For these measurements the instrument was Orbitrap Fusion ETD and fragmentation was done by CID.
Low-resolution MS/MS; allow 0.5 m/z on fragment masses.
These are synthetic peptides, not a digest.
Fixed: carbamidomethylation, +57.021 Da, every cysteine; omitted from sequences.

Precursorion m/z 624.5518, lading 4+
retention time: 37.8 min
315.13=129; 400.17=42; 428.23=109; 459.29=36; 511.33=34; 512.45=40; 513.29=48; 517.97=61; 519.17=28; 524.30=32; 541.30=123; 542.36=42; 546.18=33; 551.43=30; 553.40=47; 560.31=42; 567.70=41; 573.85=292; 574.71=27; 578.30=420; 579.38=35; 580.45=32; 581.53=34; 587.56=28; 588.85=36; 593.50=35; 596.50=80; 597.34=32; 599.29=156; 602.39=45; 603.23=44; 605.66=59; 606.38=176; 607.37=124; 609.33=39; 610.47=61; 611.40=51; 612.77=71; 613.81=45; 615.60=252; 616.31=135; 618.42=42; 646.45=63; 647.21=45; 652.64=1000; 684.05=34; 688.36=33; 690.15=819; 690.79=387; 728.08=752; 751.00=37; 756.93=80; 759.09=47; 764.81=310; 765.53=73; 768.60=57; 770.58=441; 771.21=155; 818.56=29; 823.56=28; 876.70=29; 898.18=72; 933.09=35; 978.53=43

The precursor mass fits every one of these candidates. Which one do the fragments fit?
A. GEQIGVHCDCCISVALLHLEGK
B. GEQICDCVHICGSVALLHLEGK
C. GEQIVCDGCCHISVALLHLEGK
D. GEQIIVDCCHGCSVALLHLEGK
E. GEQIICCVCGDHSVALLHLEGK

Answer: E

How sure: very high, 99%
Peak labels: y17^3 (652.64), y18^3 (690.15), y19^3 (728.08), y20^3 (770.58), b20^3 (764.81), y16^3 (599.29), b3 (315.13), b5 (541.30), b4 (428.23), y11^2 (602.39), b5 M+1 (542.36), y13^2 (688.36)